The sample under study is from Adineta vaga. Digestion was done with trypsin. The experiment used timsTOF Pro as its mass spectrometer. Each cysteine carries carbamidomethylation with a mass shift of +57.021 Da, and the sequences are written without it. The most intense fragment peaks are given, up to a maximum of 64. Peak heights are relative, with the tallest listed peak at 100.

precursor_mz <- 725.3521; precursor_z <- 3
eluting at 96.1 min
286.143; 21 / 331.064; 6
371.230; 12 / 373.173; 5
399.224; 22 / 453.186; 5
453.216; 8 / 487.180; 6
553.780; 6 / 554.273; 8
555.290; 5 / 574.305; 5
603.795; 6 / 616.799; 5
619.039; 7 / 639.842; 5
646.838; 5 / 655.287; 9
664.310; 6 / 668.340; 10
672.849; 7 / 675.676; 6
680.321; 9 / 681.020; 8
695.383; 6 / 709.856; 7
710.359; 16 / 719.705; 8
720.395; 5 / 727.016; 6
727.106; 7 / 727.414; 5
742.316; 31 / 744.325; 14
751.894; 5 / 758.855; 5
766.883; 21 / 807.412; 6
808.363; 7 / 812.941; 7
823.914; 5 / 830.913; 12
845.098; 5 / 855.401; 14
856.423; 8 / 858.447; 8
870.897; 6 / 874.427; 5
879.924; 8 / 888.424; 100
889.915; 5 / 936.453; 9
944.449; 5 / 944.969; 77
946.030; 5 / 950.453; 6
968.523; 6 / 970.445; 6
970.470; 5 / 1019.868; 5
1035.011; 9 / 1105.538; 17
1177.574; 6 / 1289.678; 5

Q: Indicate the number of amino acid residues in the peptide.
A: 19 amino acid residues.

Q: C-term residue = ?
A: Arginine [R].

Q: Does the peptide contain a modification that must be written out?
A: No, none to report.

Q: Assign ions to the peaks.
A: 286.143: b3 | 371.230: a4 | 399.224: b4 | 453.216: y3 | 487.180: int DQNE | 603.795: b11++ | 655.287: y5 | 709.856: y12++ | 742.316: y6 | 766.883: y13++ | 830.913: y14++ | 855.401: y7 | 879.924: y15-NH3++ | 888.424: y15++ | 936.453: y16-NH3++ | 944.969: y16++ | 1105.538: y9 | 1289.678: y11

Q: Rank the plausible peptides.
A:
#1 DGLLDQNELAHLISAMYDR | almost certain